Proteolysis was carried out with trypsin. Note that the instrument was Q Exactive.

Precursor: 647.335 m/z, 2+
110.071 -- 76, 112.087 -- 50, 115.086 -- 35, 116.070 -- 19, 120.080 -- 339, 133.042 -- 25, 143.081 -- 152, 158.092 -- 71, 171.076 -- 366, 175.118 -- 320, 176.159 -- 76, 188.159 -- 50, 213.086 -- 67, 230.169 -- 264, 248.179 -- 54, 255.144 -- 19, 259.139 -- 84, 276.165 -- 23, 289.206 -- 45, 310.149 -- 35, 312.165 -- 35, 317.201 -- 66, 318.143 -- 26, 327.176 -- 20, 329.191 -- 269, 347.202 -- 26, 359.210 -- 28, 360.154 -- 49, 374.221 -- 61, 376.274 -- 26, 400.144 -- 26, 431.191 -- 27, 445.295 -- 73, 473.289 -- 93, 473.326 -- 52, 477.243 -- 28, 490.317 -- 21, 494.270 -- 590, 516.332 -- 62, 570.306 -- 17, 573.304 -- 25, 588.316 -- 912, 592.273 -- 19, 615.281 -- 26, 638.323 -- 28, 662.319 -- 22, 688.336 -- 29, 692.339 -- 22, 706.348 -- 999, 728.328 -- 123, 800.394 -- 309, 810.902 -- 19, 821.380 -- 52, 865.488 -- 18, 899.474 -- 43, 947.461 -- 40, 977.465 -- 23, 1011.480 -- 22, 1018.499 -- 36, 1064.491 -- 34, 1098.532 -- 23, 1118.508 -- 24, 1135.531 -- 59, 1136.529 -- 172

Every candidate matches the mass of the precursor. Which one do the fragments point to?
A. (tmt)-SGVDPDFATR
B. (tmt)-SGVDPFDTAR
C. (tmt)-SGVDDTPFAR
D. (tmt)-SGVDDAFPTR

Candidate A. Matches among the b and y ions: 14 for A, 10 for B, 8 for C and 10 for D.

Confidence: 0.99
Ions assigned: y6 at 706.35; b4 at 588.32; y4 at 494.27; immonium F at 120.08; y1 at 175.12; b6 at 800.39; y3-H2O at 329.19; intact tag at 230.17; b3 at 473.29; y2-NH3 at 259.14; a3 at 445.30; y1-NH3 at 158.09; internal DP at 213.09; b1 at 317.20; b2 at 374.22; y7 at 821.38; immonium R-NH3 at 112.09; internal PDF at 360.15; a1 at 289.21; b7 at 947.46; b8 at 1018.50; y6-H2O at 688.34; y4-NH3 at 477.24; p-H2O++ at 638.32; internal PDFA at 431.19; y3 at 347.20; y2 at 276.17; y9 at 977.47; y5-NH3 at 592.27; b4-H2O at 570.31